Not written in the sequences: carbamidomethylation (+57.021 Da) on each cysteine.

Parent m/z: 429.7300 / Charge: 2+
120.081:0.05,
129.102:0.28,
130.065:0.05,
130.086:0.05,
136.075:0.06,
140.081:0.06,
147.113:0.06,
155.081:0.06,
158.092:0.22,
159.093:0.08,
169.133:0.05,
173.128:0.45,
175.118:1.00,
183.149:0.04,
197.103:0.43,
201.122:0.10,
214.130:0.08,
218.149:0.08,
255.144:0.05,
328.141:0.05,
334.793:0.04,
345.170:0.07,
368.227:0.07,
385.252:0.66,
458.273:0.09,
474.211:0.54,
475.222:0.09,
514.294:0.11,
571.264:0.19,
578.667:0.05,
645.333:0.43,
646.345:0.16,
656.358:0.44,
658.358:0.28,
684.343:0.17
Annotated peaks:
175.118  y1
385.252  y3
514.294  y4
645.333  y5
214.130  b2
345.170  b3
474.211  b4
571.264  b5
684.343  b6
158.092  y1-17
368.227  y3-17
197.103  b2-17
328.141  b3-17
Sequence: GRMEPIR 90%
Chemical formula: C35H63N13O10S
Mass error: -10.1 ppm
Intensity explained: 60%
Cleavages seen: 5 of 6
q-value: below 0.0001
Order not fixed by the main ion series: G1-R2

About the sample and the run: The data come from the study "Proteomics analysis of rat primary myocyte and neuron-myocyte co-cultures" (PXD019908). Organism of origin: Rattus norvegicus. The study asks how sympathetic neurons affect cardiomyocyte network dynamics and conduction, using neonatal rat cardiomyocyte monocultures and sympathetic stellate neuron–cardiomyocyte co-cultures. Label-free proteomics compared co-cultures with myocyte monocultures. Only the co-culture runs are in this set. Proteolysis: trypsin. Analysis was carried out on Q Exactive.